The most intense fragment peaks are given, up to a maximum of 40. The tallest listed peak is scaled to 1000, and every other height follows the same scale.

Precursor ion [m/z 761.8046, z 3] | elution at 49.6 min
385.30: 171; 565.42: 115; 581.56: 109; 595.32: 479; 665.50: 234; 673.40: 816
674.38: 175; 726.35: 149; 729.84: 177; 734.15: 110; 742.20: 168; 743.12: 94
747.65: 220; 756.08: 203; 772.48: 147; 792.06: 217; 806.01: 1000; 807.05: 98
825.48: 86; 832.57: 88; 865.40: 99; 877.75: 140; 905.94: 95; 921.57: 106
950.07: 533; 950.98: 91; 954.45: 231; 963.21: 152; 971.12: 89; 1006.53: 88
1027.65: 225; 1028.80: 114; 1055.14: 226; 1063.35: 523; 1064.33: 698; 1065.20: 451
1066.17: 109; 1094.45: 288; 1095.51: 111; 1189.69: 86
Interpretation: [+229.1629]-ENGPVVETVK[+229.1629]VPLSK[+229.1629] - 0.99
PTMs: a TMT 6/10/11-plex tag on the N-terminus, a TMT 6/10/11-plex tag on K10 and a TMT 6/10/11-plex tag on K15 | Elemental formula: C95[13C]12H182N21[15N]3O29 | Error: +4.4 ppm | Share of listed intensity explained: 40% | Source protein: Polyribonucleotide nucleotidyltransferase 1, mitochondrial (Pnpt1, Q8K1R3) | Position in protein: 602-616 | Species: Mus musculus | Measured neutral mass: 2282.392 Da | Order not shown by the fragments: P4-V5, T8-V9, P12-K15
Assignments:
565.42	y6++
665.50	y8++
673.40	y4
674.38	y4 isotope
726.35	b5
729.84	y9++
756.08	p-H2O+++
772.48	y5
806.01	b11++
825.48	b6
877.75	y12++
905.94	y13++
954.45	b7
963.21	y14++

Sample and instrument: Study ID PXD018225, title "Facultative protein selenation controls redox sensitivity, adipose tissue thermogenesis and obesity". Biological source: Mus musculus. The enzyme used for digestion was trypsin. Fragmentation: CID; instrument: LTQ Orbitrap Velos. Low-resolution MS/MS; allow 0.5 m/z on fragment masses.